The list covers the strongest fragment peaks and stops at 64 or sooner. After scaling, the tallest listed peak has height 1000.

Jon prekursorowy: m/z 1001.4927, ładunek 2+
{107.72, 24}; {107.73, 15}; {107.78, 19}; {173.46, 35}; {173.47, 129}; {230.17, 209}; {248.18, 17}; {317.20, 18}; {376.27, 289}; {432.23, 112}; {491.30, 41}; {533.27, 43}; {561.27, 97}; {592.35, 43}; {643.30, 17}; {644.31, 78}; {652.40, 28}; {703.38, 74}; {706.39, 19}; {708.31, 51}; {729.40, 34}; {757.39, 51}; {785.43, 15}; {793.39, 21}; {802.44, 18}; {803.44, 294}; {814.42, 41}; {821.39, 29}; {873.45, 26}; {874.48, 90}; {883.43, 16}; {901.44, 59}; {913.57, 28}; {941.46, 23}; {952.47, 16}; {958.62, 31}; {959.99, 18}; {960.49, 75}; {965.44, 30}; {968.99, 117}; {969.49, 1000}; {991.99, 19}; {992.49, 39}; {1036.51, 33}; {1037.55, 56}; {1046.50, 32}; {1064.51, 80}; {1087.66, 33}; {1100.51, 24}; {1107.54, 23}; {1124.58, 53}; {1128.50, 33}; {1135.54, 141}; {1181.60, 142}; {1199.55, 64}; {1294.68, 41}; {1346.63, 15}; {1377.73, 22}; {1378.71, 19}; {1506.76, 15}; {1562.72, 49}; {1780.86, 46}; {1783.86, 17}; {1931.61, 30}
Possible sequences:
1. (tmt)-SDEM(ox)IGSYAPNTDK(tmt) [99%]
Calculated mass: 2000.9767 Da | Explained intensity: 77% | Bonds covered: 13 of 13 | Protein match: Rho GDP-dissociation inhibitor-like protein (CTHT_0036910, G0S7N0) | Species: Chaetomium thermophilum | Observed mass: 2000.971 Da
Fragment annotation:
376.27	y1+
491.30	y2+
592.35	y3+
706.39	y4+
803.44	y5+
874.48	y6+
1037.55	y7+
1124.58	y8+
1181.60	y9+
1294.68	y10+
317.20	b1+
432.23	b2+
561.27	b3+
708.31	b4+
821.39	b5+
965.44	b7+
1128.50	b8+
1199.55	b9+
785.43	y5-H2O+
1107.54	y8-NH3+
1377.73	y11-CH4SO+
1506.76	y12-CH4SO+
644.31	b4-CH4SO+
757.39	b5-CH4SO+
814.42	b6-CH4SO+
901.44	b7-CH4SO+
1064.51	b8-CH4SO+
1135.54	b9-CH4SO+
1562.72	b13-CH4SO+
533.27	a3+
793.39	a5+
1100.51	a8+
969.49	precursor-CH4SO++
992.49	precursor-H2O++
230.17	whole tag

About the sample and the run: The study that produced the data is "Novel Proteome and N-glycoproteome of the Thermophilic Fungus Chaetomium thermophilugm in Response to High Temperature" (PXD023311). Sampled organism(s): Thermochaetoides thermophila. Recorded for this sample: strain: CGMCC 3.17990; material: mycelium; medium: CCM medium; time: 3 days growth; temperature: 30, 50 and 55 °C mixed in one TMT set; fraction: 6. Digestion protease: trypsin. Which instrument and fragmentation? Q Exactive Plus and HCD.